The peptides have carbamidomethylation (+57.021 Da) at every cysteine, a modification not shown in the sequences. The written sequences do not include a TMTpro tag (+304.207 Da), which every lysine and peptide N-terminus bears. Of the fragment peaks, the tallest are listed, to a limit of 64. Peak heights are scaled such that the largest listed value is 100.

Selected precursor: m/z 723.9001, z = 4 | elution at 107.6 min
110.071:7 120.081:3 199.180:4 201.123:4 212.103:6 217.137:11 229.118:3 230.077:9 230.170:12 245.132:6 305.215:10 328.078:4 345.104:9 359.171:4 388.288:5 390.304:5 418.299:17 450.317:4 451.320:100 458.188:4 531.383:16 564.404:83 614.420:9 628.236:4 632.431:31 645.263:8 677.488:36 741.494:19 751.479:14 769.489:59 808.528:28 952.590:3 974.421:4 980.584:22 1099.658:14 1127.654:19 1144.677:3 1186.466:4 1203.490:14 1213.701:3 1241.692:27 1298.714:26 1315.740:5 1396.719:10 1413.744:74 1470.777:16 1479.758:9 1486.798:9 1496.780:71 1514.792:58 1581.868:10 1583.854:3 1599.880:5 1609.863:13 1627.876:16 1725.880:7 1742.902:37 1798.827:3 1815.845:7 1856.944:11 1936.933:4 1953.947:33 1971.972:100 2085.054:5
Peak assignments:
mz,ion
451.320,y1
564.404,y2
677.488,y3
808.528,y4
418.299,b1
531.383,b2
632.431,b3
769.489,b4
980.584,b6
1127.654,b7
1241.692,b8
1298.714,b9
1413.744,b10
1514.792,b11
1627.876,b12
1742.902,b13
1856.944,b14
1971.972,b15
2085.054,b16
614.420,b3-H2O
751.479,b4-H2O
1396.719,b10-NH3
1496.780,b11-H2O
1609.863,b12-H2O
1725.880,b13-NH3
1953.947,b15-H2O
390.304,a1
741.494,a4
952.590,a6
1099.658,a7
1213.701,a8
1486.798,a11
1599.880,a12
201.123,LD-CO internal
212.103,PN internal
217.137,IM-CO internal
229.118,LD internal
230.077,DN internal
245.132,IM internal
345.104,DND internal
359.171,PNF internal
458.188,LDND internal
645.263,PNFNGN[Deamidated] internal
110.071,imm. H
120.081,imm. F
305.215,cleaved tag
Best candidate: IITHPNFNGN[Deamidated]TLDNDIMLIK
Reliability: highly likely, 90%
Competing matches: IITHPNFN[Deamidated]GNTLDNDIMLIK (less likely, 5%)
Too few site-determining ions to place the modification firmly.
PTMs: deamidation on N10 | Molecular formula: C117[13C]14H212N28[15N]4O38S | Theoretical neutral mass: 2891.5712 Da | Mass error: +0.0 ppm | Matched intensity: 90% | Backbone bonds with an ion: 18 of 19 | Organism: Sus scrofa | Measured neutral mass: 2891.571 Da

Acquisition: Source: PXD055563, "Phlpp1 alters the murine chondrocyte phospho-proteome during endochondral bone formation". The sample was obtained from Mus musculus. Recorded for this sample: material: chondrocytes; extract: total protein (unenriched); fraction: 08. The enzyme used for digestion was trypsin. Spectra from Orbitrap Fusion Lumos.